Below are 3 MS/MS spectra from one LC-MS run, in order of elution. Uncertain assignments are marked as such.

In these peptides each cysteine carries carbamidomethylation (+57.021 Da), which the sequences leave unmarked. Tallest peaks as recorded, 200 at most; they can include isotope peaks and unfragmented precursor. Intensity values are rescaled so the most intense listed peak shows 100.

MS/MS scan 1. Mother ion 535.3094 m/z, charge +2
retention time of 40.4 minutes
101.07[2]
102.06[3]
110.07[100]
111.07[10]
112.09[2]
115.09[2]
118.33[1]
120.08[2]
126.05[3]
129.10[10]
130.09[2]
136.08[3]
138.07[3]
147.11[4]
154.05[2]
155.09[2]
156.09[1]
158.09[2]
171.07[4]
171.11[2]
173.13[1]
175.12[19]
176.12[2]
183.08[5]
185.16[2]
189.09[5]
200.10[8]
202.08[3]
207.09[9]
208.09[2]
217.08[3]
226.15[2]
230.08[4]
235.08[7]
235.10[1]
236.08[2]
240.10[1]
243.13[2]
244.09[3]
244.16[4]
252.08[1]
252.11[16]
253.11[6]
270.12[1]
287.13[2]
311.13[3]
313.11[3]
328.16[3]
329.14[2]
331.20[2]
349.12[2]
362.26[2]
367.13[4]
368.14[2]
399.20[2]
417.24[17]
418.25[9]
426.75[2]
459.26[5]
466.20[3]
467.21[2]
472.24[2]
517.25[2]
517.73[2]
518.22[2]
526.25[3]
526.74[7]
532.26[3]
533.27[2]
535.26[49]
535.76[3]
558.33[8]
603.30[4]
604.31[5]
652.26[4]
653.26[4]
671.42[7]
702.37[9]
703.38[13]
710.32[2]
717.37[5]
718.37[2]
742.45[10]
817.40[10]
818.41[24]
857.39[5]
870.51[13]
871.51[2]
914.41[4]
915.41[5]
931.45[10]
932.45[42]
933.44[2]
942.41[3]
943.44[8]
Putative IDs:
1. AQQALVQK(fo)R (strong)
Bond coverage: 7 of 8; Protein's organism: Mus musculus
Annotated peaks: 175.12 [y1]; 331.20 [y2]; 459.26 [y3]; 558.33 [y4]; 671.42 [y5]; 742.45 [y6]; 870.51 [y7]; 200.10 [b2]; 328.16 [b3]; 399.20 [b4]; 158.09 [y1-NH3]; 183.08 [b2-NH3]; 311.13 [b3-NH3]; 101.07 [immonium Q]; 112.09 [immonium R-NH3]; 176.12 [y1 isotope]; 871.51 [y7 isotope]

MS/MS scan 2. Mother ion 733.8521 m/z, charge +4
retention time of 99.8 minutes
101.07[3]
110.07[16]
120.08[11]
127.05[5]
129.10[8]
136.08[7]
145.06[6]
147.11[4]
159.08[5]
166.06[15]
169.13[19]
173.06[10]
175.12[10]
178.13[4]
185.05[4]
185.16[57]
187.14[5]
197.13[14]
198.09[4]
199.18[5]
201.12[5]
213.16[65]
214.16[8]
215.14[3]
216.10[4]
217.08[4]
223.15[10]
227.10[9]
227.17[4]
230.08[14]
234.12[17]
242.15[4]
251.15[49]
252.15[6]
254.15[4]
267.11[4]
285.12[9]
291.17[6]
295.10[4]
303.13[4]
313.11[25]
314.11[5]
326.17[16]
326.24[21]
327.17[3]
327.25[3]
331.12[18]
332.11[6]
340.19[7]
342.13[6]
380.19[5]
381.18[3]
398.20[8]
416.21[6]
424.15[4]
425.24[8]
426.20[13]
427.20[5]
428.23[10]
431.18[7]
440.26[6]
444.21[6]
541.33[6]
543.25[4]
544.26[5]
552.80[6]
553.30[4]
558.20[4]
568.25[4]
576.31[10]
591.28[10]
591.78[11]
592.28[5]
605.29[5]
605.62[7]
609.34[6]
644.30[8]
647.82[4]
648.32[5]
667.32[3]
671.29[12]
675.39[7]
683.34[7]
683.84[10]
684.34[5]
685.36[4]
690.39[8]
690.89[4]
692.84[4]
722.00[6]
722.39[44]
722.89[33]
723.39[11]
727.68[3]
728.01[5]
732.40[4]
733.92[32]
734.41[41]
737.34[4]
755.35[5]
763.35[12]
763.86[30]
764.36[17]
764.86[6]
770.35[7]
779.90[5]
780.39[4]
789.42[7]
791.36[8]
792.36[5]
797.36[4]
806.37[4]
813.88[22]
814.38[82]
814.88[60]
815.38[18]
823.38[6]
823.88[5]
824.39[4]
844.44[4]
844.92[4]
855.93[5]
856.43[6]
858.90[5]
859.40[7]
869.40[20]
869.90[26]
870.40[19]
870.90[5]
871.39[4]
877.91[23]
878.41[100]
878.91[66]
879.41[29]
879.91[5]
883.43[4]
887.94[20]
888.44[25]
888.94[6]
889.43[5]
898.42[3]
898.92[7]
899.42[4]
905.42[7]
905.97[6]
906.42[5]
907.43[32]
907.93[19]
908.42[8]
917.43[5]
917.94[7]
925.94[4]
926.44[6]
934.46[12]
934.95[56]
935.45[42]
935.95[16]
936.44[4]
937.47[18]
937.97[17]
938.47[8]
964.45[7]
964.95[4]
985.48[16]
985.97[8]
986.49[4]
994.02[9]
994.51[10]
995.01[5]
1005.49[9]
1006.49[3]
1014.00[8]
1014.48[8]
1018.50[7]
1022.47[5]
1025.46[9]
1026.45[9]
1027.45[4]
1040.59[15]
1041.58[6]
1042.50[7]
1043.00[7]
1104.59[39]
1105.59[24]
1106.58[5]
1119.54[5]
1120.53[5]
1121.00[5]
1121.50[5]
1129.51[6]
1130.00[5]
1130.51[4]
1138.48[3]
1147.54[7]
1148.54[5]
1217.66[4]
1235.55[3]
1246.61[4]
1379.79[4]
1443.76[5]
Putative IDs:
1. LHPVEVGGTDNPAFN(deam)HVELNFTDHSGK (strong)
2. LHPVEVGGTDN(deam)PAFNHVELNFTDHSGK (very weak)
Bond coverage: 18 of 26; Protein's organism: Mus musculus
Annotated peaks for the first candidate: 147.11 [y1]; 291.17 [y3]; 428.23 [y4]; 543.25 [y5]; 644.30 [y6]; 791.36 [y7]; 905.42 [y8]; 1018.50 [y9]; 1147.54 [y10]; 1246.61 [y11]; 416.21 [y11+++]; 823.38 [y14++]; 858.90 [y15++]; 907.43 [y16++]; 605.29 [y16+++]; 964.45 [y17++]; 1129.51 [y21++]; 251.15 [b2]; 576.31 [b5]; 675.39 [b6]; 789.42 [b8]; 1005.49 [b10]; 1119.54 [b11]; 1014.48 [b19++]; 129.10 [y1-H2O]; 444.21 [y8-H2O++]; 683.34 [y12-H2O++]; 814.38 [y14-H2O++]; 898.42 [y16-H2O++]; 898.92 [y16-NH3++]; 1121.00 [y21-NH3++]; 223.15 [a2]; 198.09 [internal-GGT-H2O]; 216.10 [internal-GGT]; 313.11 [internal-TDN-H2O]; 326.17 [internal-PVE]; 331.12 [internal-TDN]; 425.24 [internal-PVEV]; 568.25 [internal-PAFN(deam)H]; 667.32 [internal-PAFN(deam)HV]; 110.07 [immonium H]; 120.08 [immonium F]; 252.15 [b2 isotope]; 605.62 [y16+++ isotope]; 683.84 [y12-H2O++ isotope]; 684.34 [y12-H2O++ 2nd isotope]; 814.88 [y14-H2O++ isotope]; 815.38 [y14-H2O++ 2nd isotope]; 823.88 [y14++ isotope]; 824.39 [y14++ 2nd isotope]; 899.42 [y16-NH3++ isotope]; 906.42 [y8 isotope]; 907.93 [y16++ isotope]; 964.95 [y17++ isotope]; 1006.49 [b10 isotope]; 1121.50 [y21-NH3++ isotope]; 1148.54 [y10 isotope]

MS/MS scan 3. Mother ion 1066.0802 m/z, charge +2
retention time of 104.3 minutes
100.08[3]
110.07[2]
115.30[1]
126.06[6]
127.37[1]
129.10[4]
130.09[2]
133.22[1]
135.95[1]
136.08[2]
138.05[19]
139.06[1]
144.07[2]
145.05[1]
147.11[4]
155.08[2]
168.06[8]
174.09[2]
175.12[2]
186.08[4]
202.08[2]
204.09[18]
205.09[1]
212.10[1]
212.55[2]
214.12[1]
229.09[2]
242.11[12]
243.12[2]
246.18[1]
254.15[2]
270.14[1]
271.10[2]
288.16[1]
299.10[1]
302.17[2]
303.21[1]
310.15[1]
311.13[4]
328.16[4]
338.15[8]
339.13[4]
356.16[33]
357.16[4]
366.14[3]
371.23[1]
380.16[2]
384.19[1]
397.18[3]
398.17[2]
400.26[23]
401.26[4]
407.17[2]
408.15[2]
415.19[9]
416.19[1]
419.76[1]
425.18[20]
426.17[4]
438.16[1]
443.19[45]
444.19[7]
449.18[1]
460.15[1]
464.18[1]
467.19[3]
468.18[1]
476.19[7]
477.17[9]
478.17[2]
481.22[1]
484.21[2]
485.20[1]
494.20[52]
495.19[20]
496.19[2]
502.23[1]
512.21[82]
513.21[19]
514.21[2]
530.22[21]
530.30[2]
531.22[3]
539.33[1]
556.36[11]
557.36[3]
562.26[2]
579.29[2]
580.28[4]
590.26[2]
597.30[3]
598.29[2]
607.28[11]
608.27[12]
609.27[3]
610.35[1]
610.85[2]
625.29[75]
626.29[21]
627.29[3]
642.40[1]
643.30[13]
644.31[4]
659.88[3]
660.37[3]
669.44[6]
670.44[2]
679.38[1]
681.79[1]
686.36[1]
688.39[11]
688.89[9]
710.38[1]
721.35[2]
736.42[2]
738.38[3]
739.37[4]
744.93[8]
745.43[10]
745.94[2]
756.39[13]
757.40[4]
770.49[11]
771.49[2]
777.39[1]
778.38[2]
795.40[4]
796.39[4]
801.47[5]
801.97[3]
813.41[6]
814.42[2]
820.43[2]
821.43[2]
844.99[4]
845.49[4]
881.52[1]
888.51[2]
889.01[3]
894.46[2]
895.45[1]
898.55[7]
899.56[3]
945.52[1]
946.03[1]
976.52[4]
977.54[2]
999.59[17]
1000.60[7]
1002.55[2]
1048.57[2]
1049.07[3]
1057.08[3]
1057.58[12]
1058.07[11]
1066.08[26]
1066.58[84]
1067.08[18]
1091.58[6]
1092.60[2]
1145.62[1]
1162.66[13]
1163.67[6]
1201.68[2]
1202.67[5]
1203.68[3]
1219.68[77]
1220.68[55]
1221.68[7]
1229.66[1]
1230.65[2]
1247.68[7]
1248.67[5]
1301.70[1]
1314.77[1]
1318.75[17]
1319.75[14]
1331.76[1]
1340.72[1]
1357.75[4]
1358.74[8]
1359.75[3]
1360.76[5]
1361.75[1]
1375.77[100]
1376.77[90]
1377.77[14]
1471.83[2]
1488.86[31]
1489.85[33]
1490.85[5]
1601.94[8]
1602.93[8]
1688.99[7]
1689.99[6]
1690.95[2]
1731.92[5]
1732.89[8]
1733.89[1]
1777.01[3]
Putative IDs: not identified

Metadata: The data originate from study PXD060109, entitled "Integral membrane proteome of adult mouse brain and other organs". Taxonomy: Mus musculus. The sample: genotype: wild type; material: kidney; extract: integral membrane fraction (carbonate-extracted); time: adult. Enzymatic digestion was performed using trypsin.